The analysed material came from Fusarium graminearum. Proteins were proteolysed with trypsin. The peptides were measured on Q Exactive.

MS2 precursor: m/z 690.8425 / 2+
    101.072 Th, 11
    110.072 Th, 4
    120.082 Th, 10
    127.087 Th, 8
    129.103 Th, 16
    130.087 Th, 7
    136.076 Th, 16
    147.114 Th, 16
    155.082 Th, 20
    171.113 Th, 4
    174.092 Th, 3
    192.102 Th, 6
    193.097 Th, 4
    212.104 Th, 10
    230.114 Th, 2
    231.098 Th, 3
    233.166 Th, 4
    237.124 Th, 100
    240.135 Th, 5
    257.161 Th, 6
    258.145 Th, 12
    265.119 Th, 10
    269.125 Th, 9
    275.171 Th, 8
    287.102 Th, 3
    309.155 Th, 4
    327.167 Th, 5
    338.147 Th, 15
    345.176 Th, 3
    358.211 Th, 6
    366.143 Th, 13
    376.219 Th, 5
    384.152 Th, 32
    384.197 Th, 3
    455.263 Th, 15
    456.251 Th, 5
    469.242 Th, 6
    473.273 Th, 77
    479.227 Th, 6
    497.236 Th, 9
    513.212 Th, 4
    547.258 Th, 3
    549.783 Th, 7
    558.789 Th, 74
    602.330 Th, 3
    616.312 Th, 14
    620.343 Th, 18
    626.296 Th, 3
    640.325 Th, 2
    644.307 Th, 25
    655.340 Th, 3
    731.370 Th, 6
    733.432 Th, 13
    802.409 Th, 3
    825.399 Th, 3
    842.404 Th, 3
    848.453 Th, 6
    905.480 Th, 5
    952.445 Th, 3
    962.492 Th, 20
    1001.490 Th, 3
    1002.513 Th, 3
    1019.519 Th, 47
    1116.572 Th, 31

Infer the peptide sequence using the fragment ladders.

The precursor at m/z 690.8425, charge 2+, has a neutral mass of 1379.670 Da.

The y series goes from the C-terminus, and its starting value is water plus a proton (19.018):
y1 147.114: +128.096 = K
y2 275.171: +128.057 = Q
y3 376.219: +101.048 = T
y4 473.273: +97.054 = P
y5 620.343: +147.070 = F
y6 733.432: +113.089 = L/I
y7 848.453: +115.021 = D
y8 905.480: +57.027 = G
y9 962.492: +57.012 = G
y10 1019.519: +57.027 = G
y11 1116.572: +97.053 = P
From the last y ion to the intact peptide (MH+): 264.11 = a gap that could be T + Y

Reading, N- to C-terminus: <gap 264.11>PGGGDLFPTQK (unresolved stretches are given as masses). Leu and Ile weigh the same, so both are written L.

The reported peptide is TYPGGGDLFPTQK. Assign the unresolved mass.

264.11: TY, 264.111 by calculation
Peptide mass: 1379.672 Da (calculated).

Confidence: high, 99%
Peaks accounted for: 101.072 (immonium Q), 120.082 (immonium F), 127.087 (int. PG-28), 129.103 (y1-18), 130.087 (y1-17), 136.076 (immonium Y), 147.114 (y1), 155.082 (int. PG), 212.104 (int. PGG), 230.114 (int. TQ), 237.124 (a2), 257.161 (y2-18), 258.145 (y2-17), 265.119 (b2), 269.125 (int. PGGG), 275.171 (y2), 287.102 (int. GGGD), 309.155 (int. PTQ-18), 327.167 (int. PTQ), 358.211 (y3-18), 376.219 (y3), 384.152 (int. PGGGD), 455.263 (y4-18), 456.251 (y4-17), 473.273 (y4), 497.236 (int. PGGGDL), 549.783 (y11-18^2+), 558.789 (y11^2+), 602.330 (y5-18), 620.343 (y5), 640.325 (y12^2+), 733.432 (y6), 848.453 (y7), 905.480 (y8), 962.492 (y9), 1019.519 (y10), 1116.572 (y11)